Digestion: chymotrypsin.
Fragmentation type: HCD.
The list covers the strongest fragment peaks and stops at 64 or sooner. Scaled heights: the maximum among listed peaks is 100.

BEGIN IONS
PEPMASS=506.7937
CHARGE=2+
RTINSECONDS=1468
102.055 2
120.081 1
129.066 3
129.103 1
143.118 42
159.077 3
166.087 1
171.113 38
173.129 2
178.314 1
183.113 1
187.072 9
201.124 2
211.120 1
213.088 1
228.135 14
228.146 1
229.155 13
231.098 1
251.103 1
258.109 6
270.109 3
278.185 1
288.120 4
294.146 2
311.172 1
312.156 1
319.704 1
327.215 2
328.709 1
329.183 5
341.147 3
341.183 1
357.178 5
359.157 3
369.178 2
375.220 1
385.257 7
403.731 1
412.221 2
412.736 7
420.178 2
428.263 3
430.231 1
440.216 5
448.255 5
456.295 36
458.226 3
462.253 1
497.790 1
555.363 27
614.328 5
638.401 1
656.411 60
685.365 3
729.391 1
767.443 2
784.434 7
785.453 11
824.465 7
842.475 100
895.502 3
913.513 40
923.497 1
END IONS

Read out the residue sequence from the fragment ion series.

Precursor at m/z 506.7937 and 2+, hence neutral mass 1011.573 Da.

y-ion series, C-terminus onward, starting at 19.018 (water plus a proton):
y2 229.155: +210.137 = possibly L/I + P (order not shown)
y3 385.257: +156.102 = R
y4 456.295: +71.038 = A
y5 555.363: +99.068 = V
y6 656.411: +101.048 = T
y7 785.453: +129.042 = E
y8 842.475: +57.022 = G
y9 913.513: +71.038 = A
MH+ minus the last y ion: 99.07 = V

With a proton (1.007) as the starting point, the b ladder from the N-terminus reads:
b2 171.113: +170.106 = possibly A + V, or G + L/I (order not shown)
b3 228.135: +57.022 = G
b4 357.178: +129.043 = E
b5 458.226: +101.048 = T
b(n) 784.434: +326.208 = residues left unassigned
MH+ - H2O - last b ion: 210.14 = possibly L/I + P (order not shown)

Combined: VAGETVAR(210.137 Da). These steps give only the mass of each gap.

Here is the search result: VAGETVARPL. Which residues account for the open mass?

210.137 = PL (calculated 210.137)
Calculated mass 1011.571 Da; observed 1011.573 Da.

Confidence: confident, 99%
What each peak is:
mz,ion
842.475,y8
656.411,y6
143.118,a2
913.513,y9
171.113,b2
456.295,y4
555.363,y5
228.135,b3
229.155,y2
785.453,y7
187.072,internal-GE
824.465,y8-18
385.257,y3
412.736,y8-18^2
784.434,b8
258.109,internal-AGE
329.183,a4
440.216,b5-18
357.178,b4
448.255,y9-18^2
288.120,internal-GET
428.263,internal-TVAR
458.226,b5
159.077,internal-GE-28
270.109,internal-GET-18
895.502,y9-18
359.157,internal-AGET
129.066,internal-AG
201.124,internal-TV
173.129,internal-TV-28
767.443,y7-18
102.055,E immonium
327.215,internal-VAR
228.146,internal-AR
430.231,a5
328.709,y6^2
183.113,internal-TV-18
213.088,internal-ET-18
638.401,y6-18
497.790,precursor-18^2
319.704,y6-18^2
231.098,internal-ET
278.185,y5^2